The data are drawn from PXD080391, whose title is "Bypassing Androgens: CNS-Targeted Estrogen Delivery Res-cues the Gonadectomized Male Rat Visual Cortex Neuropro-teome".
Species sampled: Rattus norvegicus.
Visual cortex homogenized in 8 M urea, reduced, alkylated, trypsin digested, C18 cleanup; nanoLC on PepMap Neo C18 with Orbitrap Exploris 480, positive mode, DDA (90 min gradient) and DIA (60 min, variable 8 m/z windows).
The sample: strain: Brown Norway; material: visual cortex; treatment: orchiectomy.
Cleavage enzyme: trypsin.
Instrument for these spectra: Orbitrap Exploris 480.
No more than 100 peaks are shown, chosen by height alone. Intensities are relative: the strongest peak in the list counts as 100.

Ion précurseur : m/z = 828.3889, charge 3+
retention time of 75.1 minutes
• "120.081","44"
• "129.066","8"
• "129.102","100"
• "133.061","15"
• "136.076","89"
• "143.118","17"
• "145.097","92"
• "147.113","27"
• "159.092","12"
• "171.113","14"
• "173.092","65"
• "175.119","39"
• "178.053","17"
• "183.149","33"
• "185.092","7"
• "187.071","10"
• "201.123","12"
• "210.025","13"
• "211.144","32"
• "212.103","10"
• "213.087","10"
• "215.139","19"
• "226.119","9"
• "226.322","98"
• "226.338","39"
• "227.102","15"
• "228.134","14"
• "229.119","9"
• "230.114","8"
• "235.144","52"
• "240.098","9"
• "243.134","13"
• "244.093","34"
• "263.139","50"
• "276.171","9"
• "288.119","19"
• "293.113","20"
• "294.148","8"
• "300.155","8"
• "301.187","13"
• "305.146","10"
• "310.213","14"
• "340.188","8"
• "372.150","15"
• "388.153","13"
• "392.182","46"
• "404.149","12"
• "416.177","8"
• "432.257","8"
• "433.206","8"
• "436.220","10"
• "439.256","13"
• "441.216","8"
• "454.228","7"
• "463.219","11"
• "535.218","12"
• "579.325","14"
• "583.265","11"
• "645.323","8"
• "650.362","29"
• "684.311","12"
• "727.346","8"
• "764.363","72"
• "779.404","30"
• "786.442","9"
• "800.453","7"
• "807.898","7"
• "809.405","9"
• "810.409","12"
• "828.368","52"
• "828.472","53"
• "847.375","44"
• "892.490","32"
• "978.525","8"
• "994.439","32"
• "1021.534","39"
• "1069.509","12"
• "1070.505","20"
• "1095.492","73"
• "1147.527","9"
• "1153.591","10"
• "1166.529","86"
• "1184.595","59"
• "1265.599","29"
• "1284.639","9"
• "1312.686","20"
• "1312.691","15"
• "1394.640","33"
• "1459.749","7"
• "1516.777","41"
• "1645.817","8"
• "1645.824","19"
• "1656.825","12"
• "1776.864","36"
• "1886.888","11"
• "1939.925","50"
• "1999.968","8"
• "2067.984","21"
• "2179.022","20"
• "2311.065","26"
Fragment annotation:
  175.119 y1
  432.257 y3
  579.325 y4
  650.362 y5
  779.404 y6
  892.490 y7
  1021.534 y8
  1184.595 y9
  1312.691 y10
  1459.749 y11
  1516.777 y12
  1645.824 y13
  1776.864 y14
  1939.925 y15
  2067.984 y16
  2311.065 y18
  173.092 b2
  288.119 b3
  416.177 b4
  2179.022 y17-NH3
  1147.527 y18-NH3²⁺
  145.097 a2
  372.150 internal DQQ
  535.218 internal DQQY
  120.081 imm F
  136.076 imm Y
Likeliest peptide: TADQQYMEGFKYELEAFKER [0.99]
Modifications: none
Elemental formula: C111H163N27O36S
Monoisotopic mass: 2482.1475 Da
Explained intensity: 34%
Cleavages seen: 17 of 19
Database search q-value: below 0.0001
From protein: Hsp90 co-chaperone Cdc37 (Cdc37, Q63692)
Species: Rattus norvegicus
Observed mass: 2482.145 Da
Likely co-fragmented peptide: VYEVATFYTMYNR [z=2] - b2 263.139, b3 392.182, y4 583.265, y5 684.311, y6 847.375, y7 994.439, y8 1095.492, y9 1166.529, y10 1265.599, y11 1394.640